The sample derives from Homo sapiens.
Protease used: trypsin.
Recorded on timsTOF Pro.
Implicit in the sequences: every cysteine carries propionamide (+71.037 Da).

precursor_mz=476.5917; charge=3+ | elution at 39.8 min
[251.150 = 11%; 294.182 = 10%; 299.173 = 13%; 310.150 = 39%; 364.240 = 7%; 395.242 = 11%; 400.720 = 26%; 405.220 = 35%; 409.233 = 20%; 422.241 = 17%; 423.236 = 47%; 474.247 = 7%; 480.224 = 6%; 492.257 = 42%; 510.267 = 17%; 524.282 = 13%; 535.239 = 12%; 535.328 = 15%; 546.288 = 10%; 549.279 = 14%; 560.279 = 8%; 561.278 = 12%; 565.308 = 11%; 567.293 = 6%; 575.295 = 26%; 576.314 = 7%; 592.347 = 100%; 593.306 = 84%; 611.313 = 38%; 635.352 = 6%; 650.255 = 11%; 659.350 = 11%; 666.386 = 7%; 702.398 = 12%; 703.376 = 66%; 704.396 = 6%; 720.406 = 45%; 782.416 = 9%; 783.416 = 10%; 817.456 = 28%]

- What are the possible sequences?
  ATHLSTPQGLQFK
How sure: 99%
Could also be: none

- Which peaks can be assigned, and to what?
  592.347 [y5], 593.306 [b6-H2O], 703.376 [y6-NH3], 423.236 [b4], 720.406 [y6], 492.257 [b5-H2O], 310.150 [b3], 611.313 [b6], 817.456 [y7], 400.720 [y7-NH3²⁺], 409.233 [y7²⁺], 422.241 [y3], 510.267 [b5], 535.328 [y4], 299.173 [internal QGL], 524.282 [internal PQGLQ], 251.150 [internal HL], 395.242 [a4], 294.182 [y2]

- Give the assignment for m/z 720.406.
  Identity of m/z 720.406: y6 - the last 6 residues (QGLQFK), charge 1+.

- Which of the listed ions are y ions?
  y2, y3, y4, y5, y6 and y7.